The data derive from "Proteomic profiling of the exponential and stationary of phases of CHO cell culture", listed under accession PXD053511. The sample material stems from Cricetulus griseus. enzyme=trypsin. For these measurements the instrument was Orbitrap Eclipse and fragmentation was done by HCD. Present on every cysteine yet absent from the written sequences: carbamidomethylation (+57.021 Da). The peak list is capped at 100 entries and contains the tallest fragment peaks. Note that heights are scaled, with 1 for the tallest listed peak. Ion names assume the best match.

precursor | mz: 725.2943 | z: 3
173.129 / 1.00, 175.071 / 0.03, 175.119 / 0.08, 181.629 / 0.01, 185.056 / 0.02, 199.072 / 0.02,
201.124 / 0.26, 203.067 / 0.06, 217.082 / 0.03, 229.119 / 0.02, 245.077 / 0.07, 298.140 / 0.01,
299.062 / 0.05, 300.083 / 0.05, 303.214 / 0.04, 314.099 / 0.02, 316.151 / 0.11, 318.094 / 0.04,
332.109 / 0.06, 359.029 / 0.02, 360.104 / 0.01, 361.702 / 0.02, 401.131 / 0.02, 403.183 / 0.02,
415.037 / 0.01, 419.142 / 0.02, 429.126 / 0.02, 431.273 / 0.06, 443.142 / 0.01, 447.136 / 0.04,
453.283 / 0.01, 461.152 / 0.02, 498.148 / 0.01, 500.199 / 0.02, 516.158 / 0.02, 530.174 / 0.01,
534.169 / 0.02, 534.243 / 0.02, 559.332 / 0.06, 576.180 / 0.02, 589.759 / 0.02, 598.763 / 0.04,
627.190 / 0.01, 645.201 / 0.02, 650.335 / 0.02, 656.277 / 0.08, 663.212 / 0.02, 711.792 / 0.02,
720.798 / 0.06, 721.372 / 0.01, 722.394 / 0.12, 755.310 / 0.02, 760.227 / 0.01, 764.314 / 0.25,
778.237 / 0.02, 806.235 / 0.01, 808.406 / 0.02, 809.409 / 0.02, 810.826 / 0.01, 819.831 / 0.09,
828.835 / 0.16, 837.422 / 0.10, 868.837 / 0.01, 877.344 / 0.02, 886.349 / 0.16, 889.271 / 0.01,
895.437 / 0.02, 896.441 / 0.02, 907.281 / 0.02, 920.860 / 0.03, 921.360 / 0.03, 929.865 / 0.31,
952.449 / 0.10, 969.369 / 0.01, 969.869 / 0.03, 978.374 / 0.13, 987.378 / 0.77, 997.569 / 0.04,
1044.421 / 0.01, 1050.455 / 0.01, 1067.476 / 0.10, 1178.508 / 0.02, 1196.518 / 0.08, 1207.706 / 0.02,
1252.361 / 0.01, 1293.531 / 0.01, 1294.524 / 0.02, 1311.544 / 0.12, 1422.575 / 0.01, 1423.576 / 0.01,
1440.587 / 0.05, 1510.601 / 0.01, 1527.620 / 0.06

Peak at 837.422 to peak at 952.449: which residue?
Peak-to-peak difference 115.027; matches aspartate (D), residue mass 115.027.

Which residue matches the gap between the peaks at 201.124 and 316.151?
The gap equals 115.027 and corresponds to aspartate (D), which has a residue mass of 115.027.

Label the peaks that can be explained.
175.12	y1
303.21	y2
431.27	y3
559.33	y4
722.39	y5
361.70	y5(2+)
837.42	y6
952.45	y7
1067.48	y8
534.24	y8(2+)
1196.52	y9
598.76	y9(2+)
1311.54	y10
656.28	y10(2+)
1440.59	y11
720.80	y11(2+)
1527.62	y12
764.31	y12(2+)
828.84	y13(2+)
886.35	y14(2+)
929.87	y15(2+)
987.38	y16(2+)
201.12	b2
316.15	b3
403.18	b4
1050.46	y8-17
1178.51	y9-18
589.76	y9-18(2+)
1293.53	y10-18
1294.52	y10-17
1422.58	y11-18
711.79	y11-18(2+)
1510.60	y12-17
755.31	y12-18(2+)
819.83	y13-18(2+)
877.34	y14-18(2+)
920.86	y15-18(2+)
921.36	y15-17(2+)
978.37	y16-18(2+)
298.14	b3-18
500.20	b5-18
173.13	a2
175.07	internal-DS-28
185.06	internal-DS-18
199.07	internal-ES-18
203.07	internal-DS
217.08	internal-ES
229.12	internal-LD
245.08	internal-DE
300.08	internal-DSD-18
314.10	internal-SDE-18
318.09	internal-DSD
332.11	internal-SDE
360.10	internal-DED
419.14	internal-SDES
447.14	internal-DSDE
461.15	internal-DESE
1423.58	y11-18 M+1

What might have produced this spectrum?
SLDSDESEDEDDDYQQKR (prob. 99%)
Probably mixed in: VTDEENTSSGADASSASDTTVK (3+, m/z 724.65): y6 650.34, y7 721.37, y8 808.41, y9 895.44